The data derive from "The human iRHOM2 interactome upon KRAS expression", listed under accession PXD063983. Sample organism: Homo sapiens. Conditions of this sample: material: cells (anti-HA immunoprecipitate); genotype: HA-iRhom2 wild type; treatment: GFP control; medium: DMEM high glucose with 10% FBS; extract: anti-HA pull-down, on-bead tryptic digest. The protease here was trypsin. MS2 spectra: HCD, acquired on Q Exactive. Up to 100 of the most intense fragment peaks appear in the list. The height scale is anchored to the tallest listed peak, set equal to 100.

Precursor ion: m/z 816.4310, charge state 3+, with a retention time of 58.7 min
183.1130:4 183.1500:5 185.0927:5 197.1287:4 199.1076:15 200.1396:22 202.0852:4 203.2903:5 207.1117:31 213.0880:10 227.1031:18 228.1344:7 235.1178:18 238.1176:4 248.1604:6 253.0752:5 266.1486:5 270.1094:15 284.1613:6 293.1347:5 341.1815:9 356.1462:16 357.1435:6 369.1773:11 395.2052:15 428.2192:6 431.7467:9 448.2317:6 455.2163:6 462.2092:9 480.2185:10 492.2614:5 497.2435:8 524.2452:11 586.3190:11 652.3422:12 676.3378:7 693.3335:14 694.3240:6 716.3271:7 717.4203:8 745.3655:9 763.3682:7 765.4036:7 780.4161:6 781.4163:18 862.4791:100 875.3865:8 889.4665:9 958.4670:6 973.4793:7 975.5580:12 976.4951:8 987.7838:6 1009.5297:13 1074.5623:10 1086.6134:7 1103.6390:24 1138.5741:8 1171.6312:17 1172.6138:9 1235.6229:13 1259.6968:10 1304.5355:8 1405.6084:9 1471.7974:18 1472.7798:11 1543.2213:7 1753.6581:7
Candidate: (+43.01)-GIPHSASPVSPDGVQIPLKEYGR
Reliability: 75%
Neutral mass: 2446.271 Da
Ions assigned: {"862.4791": "y7", "1103.6390": "y9", "1471.7974": "y13", "395.2052": "y3", "270.1094": "int PDG", "693.3335": "b7", "975.5580": "y8", "652.3422": "y5", "369.1773": "int PDGV", "524.2452": "y4", "1259.6968": "y11", "480.2185": "int PHSAS", "431.7467": "y7(2+)", "889.4665": "b9", "976.4951": "b10", "1086.6134": "y9-NH3", "284.1613": "int SPV", "958.4670": "b10-H2O", "448.2317": "b4", "357.1435": "int SPDG", "266.1486": "int SPV-H2O"}